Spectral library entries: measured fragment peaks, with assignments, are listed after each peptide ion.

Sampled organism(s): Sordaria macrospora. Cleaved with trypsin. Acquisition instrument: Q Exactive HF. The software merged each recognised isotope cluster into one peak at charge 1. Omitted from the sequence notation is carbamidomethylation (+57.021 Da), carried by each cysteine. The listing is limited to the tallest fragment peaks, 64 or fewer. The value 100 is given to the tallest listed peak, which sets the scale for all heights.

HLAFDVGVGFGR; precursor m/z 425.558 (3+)
88.040 4 immonium D
102.056 4
110.072 14 immonium H
120.081 41 immonium F
129.102 26 VG-CO internal
130.087 5
136.076 7
147.113 8
157.097 4 VG internal
157.134 6 LA-CO internal
158.092 6 y1-NH3
159.091 3
173.092 3
173.128 11
175.119 14 y1
177.102 8 GF-CO internal
178.134 2
185.129 3 LA internal
191.118 3
199.180 3
201.087 3
201.123 11
205.098 3 GF internal
212.118 2
215.114 7 y2-NH3
215.139 3
216.097 3
223.155 12 a2
226.082 4
229.118 2
231.113 16
232.140 8 y2
234.144 4
235.117 5
244.093 10
249.125 4
251.150 28 b2
260.196 3
304.177 7 b3-H2O
322.187 9 b3
333.190 3
343.160 3
357.178 5
362.180 4 y3-NH3
378.198 9
379.208 13 y3
401.191 4
419.200 4 y4-NH3
436.230 100 y4
469.256 9 b4
472.202 8
507.241 6
535.301 17 y5
566.269 6 b5-H2O
578.279 15
584.283 53 b5
592.320 38 y6
641.376 8
641.382 12
691.370 4
712.380 5 a7
740.373 20 b7
827.536 8
849.517 33
Confidence: 0.99